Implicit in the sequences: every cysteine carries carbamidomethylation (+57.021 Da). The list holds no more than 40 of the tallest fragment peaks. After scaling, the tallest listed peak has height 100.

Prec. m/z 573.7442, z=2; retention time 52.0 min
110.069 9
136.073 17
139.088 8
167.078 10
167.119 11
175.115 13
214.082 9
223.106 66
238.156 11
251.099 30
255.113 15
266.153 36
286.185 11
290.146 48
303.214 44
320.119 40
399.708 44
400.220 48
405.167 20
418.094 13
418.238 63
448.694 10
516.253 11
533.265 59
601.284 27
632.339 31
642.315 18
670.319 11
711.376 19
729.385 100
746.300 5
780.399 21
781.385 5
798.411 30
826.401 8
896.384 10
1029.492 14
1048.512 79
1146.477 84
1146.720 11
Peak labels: y2+ 303.214, y3+ 418.238, y4+ 533.265, y5+ 632.339, y6+ 729.385, y7+ 896.384, y7++ 448.694, b2+ 251.099, b3+ 418.094, y2-NH3+ 286.185, y6-H2O+ 711.376, y7-H3PO4+ 798.411, y7-H3PO4++ 399.708, b3-H3PO4+ 320.119, b7-H3PO4+ 746.300, a2+ 223.106, parent+ 1146.477, immonium Y 136.073
Suggested sequence: SYS[+79.9663]PVDDRK
Certainty: confident
Chemical formula: C45H72N13O20P | Monoisotopic mass: 1145.4754 Da | Error: -1.4 ppm | Backbone bonds with an ion: 6 of 8 | Order not shown by the fragments: S1-Y2, R8-K9

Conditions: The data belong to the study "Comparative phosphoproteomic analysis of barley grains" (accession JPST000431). Digestion of the proteins employed trypsin. Acquired on TripleTOF 5600.